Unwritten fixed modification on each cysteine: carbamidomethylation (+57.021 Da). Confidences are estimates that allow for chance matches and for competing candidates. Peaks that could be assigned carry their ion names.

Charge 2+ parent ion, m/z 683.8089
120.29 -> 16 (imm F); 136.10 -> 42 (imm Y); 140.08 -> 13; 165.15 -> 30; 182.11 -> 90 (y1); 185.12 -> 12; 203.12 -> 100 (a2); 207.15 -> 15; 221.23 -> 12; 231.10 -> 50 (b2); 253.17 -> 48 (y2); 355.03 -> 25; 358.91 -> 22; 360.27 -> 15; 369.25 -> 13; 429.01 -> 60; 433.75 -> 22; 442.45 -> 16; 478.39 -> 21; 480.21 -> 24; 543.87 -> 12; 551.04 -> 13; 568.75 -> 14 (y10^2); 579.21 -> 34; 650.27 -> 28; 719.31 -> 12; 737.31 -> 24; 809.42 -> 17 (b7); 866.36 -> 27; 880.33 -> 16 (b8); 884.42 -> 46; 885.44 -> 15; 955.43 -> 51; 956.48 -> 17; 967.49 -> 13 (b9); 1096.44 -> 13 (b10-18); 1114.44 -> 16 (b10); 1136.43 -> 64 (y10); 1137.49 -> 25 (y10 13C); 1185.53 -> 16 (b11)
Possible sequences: {"TEPNMHVASFAY": "99%"}
PTMs: none
Theoretical neutral mass: 1365.6023 Da
Explained intensity: 48%
Bonds covered: 6 of 11
Observed mass: 1365.603 Da
Residues whose order the peaks leave open: T1-E2, P3-V7

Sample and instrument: The sample is from Danio rerio. Recorded for this sample: material: extracellular vesicles. The protein sample was treated with trypsin for digestion. For these measurements the instrument was LTQ Orbitrap and fragmentation was done by HCD. Fragment m/z values are accurate only to about 0.5.